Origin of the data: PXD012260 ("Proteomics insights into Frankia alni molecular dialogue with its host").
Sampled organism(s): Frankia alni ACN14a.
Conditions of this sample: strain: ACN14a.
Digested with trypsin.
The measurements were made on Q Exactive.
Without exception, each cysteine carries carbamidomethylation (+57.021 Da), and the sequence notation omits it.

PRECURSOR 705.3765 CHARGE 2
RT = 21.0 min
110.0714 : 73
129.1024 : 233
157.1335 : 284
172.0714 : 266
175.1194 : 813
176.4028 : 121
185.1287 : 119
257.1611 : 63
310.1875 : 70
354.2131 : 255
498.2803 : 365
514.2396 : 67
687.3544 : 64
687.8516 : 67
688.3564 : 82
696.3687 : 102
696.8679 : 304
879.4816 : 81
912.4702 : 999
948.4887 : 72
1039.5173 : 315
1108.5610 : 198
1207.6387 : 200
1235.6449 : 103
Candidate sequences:
1) GNIGRPGAGVCPVR (prob. 90%)
Modifications: only the fixed ones
Chemical formula: C58H100N22O17S
Error: +1.9 ppm
Cleavages seen: 6 of 13
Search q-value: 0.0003
Assignments: 172.0714 (b2), 175.1194 (y1), 257.1611 (a3), 354.2131 (y3-NH3), 498.2803 (b5), 514.2396 (y4-NH3), 687.3544 (y6), 696.3687 (p-H2O^2), 696.8679 (p-NH3^2), 879.4816 (b10), 912.4702 (y9), 1039.5173 (b11), 1108.5610 (y11-NH3), 1207.6387 (a13), 1235.6449 (b13)